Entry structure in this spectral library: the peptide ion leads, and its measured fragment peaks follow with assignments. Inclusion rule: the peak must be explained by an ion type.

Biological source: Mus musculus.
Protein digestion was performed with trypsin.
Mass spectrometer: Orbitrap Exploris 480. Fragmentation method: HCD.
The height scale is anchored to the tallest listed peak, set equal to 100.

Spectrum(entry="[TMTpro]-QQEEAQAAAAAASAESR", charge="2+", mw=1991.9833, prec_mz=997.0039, mz=np.array([175.120, 262.153, 305.216, 391.195, 405.280, 433.275, 462.233, 533.341, 549.266, 561.336, 603.276, 620.303, 662.385, 690.379, 691.343, 762.378, 791.427, 819.422, 833.415, 890.460, 904.454, 975.491, 988.001, 988.497, 1018.519, 1089.556, 1103.552, 1160.594, 1174.588, 1231.631, 1302.667, 1303.627, 1373.708, 1414.663, 1432.674, 1542.725, 1543.712, 1560.734]), intensity=np.array([44, 93, 20, 10, 22, 100, 13, 11, 17, 35, 14, 20, 15, 38, 31, 37, 15, 63, 37, 49, 51, 68, 26, 59, 46, 35, 33, 24, 72, 24, 25, 54, 16, 11, 56, 9, 22, 64]), annotation=["y1", "y2", "whole tag", "y3", "a1", "b1", "y4", "a2", "y5", "b2", "y6-NH3", "y6", "a3", "b3", "y7", "y8", "a4", "b4", "y9", "b5", "y10", "y11", "precursor-H2O++", "precursor-NH3++", "b6", "b7", "y12", "b8", "y13", "b9", "b10", "y14", "b11", "y15-H2O", "y15", "y16-H2O", "y16-NH3", "y16"])
Confidence: secure, 99%

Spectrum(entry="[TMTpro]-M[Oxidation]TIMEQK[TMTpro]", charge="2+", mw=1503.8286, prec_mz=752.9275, mz=np.array([305.217, 451.323, 452.254, 489.302, 553.301, 562.357, 579.383, 602.387, 666.385, 690.408, 708.425, 720.928, 733.429, 797.425, 839.467, 862.475, 952.551, 990.536, 1053.606]), intensity=np.array([22, 51, 12, 9, 9, 7, 22, 21, 12, 7, 20, 100, 12, 8, 33, 24, 27, 11, 13]), annotation=["whole tag", "y1", "b1", "b2-CH4SO", "b2", "y2-NH3", "y2", "b3-CH4SO", "b3", "y3-H2O", "y3", "precursor-CH4SO++", "b4-CH4SO", "b4", "y4", "b5-CH4SO", "y5", "b6-CH4SO", "y6"])
Confidence: secure, 99%

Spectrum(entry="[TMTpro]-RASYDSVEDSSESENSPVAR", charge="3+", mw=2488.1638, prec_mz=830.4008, mz=np.array([136.077, 175.120, 217.084, 425.254, 442.280, 449.245, 492.761, 529.313, 542.295, 606.818, 643.356, 664.331, 664.833, 707.848, 742.357, 772.399, 807.377, 824.730, 859.434, 880.454, 897.481, 967.492, 984.515, 988.475, 1075.507, 1162.541, 1277.568, 1327.655, 1328.661, 1406.612, 1592.715, 1593.717]), intensity=np.array([12, 46, 11, 19, 33, 100, 27, 25, 13, 30, 48, 78, 78, 19, 13, 19, 21, 24, 65, 10, 26, 12, 20, 32, 30, 62, 32, 10, 10, 28, 25, 43]), annotation=["Y immonium", "y1", "int(SE)", "y4-NH3", "y4", "b5++", "b6++", "y5", "b7++", "b8++", "y6", "b9++", "b9++ isotope", "b10++", "b11-H2O++", "y7", "b12-NH3++", "precursor-NH3+++", "y8", "b5-NH3", "b5", "b6-NH3", "b6", "y9", "y10", "y11", "y12", "b9", "b9 isotope", "y13", "y15", "y15 isotope"])
Confidence: secure, 99%